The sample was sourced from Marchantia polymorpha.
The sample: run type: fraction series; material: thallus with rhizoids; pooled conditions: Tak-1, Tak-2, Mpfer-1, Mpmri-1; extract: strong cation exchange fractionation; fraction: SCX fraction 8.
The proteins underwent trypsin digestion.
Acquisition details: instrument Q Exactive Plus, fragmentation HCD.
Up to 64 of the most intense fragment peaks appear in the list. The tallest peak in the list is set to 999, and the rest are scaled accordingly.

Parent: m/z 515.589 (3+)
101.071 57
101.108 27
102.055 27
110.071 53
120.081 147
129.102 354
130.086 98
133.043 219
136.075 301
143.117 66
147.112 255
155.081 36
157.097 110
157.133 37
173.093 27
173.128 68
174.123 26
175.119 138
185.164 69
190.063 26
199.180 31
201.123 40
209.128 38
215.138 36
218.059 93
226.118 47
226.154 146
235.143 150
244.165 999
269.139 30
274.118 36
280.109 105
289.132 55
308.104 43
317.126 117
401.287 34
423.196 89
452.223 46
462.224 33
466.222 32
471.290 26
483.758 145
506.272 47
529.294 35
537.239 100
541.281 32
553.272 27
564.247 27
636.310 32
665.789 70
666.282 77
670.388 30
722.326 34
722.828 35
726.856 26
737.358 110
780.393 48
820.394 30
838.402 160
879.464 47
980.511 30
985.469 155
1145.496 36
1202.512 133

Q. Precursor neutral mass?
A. The calculation (m/z − 1.00728) × 3 returns 1543.745 Da.

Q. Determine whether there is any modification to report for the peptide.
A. Reportable modification: yes; carbamidomethylation on C3.

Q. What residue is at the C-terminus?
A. Lysine, K.

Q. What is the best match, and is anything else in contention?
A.
- VGC(+57.02)FTTVNHGIDPK, 0.99

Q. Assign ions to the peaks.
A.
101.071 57 ?
101.108 27 imm(K)
102.055 27 ?
110.071 53 imm(H)
120.081 147 imm(F)
129.102 354 a2
130.086 98 y1-NH3
133.043 219 imm(C(cam))
136.075 301 ?
143.117 66 ?
147.112 255 y1
155.081 36 ?
157.097 110 b2
157.133 37 ?
173.093 27 ?
173.128 68 internal TV-CO
174.123 26 ?
175.119 138 ?
185.164 69 ?
190.063 26 internal GC(+57.02)-CO
199.180 31 ?
201.123 40 internal TV
209.128 38 ?
215.138 36 ?
218.059 93 internal GC(+57.02)
226.118 47 ?
226.154 146 y2-H2O
235.143 150 ?
244.165 999 y2
269.139 30 ?
274.118 36 ?
280.109 105 internal C(+57.02)F-CO
289.132 55 a3
308.104 43 internal C(+57.02)F
317.126 117 b3
401.287 34 ?
423.196 89 internal HGID
452.223 46 internal TVNH
462.224 33 ?
466.222 32 ?
471.290 26 ?
483.758 145 ?
506.272 47 ?
529.294 35 y5
537.239 100 b10++
541.281 32 y10++
553.272 27 ?
564.247 27 ?
636.310 32 ?
665.789 70 ?
666.282 77 b6
670.388 30 ?
722.326 34 ?
722.828 35 ?
726.856 26 ?
737.358 110 ?
780.393 48 y7
820.394 30 ?
838.402 160 ?
879.464 47 y8
980.511 30 y9
985.469 155 ?
1145.496 36 ?
1202.512 133 ?

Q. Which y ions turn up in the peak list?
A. y1, y2, y5, y7, y8, y9 and y10.